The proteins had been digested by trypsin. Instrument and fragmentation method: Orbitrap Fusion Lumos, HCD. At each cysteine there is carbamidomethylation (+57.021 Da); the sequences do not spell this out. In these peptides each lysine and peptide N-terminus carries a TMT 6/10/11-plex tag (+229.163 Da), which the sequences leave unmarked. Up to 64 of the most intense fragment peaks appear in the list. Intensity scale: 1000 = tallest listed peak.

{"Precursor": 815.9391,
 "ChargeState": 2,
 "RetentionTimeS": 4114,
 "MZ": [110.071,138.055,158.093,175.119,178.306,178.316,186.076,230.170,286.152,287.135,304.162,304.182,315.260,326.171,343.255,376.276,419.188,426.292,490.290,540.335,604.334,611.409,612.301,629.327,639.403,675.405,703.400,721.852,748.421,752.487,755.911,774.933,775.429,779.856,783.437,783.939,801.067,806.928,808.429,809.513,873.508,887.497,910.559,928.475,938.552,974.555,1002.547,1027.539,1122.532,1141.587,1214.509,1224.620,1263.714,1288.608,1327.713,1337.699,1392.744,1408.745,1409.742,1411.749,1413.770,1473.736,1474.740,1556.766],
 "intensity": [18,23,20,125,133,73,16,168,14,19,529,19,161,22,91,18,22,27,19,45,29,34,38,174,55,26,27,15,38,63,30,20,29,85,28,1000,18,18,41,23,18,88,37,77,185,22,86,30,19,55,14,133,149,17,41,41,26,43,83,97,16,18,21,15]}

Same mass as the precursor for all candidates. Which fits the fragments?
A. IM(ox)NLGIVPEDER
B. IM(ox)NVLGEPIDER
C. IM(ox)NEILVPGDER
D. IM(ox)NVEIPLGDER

B
Matched fragment ions of the b and y series: 10 for A, 14 for B, 10 for C and 12 for D.

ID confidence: firm
Ions assigned: [(175.119, "y1"), (304.162, "y2"), (419.188, "y3"), (629.327, "y5"), (928.475, "y8"), (1027.539, "y9"), (1141.587, "y10"), (343.255, "b1"), (490.290, "b2"), (604.334, "b3"), (703.400, "b4"), (873.508, "b6"), (1002.547, "b7"), (1327.713, "b10"), (158.093, "y1-NH3"), (286.152, "y2-H2O"), (287.135, "y2-NH3"), (612.301, "y5-NH3"), (1224.620, "y11-CH4SO"), (426.292, "b2-CH4SO"), (540.335, "b3-CH4SO"), (639.403, "b4-CH4SO"), (752.487, "b5-CH4SO"), (809.513, "b6-CH4SO"), (938.552, "b7-CH4SO"), (1263.714, "b10-CH4SO"), (315.260, "a1"), (675.405, "a4"), (974.555, "a7"), (783.939, "p-CH4SO 2+"), (806.928, "p-H2O 2+"), (326.171, "PID internal"), (230.170, "tag ion")]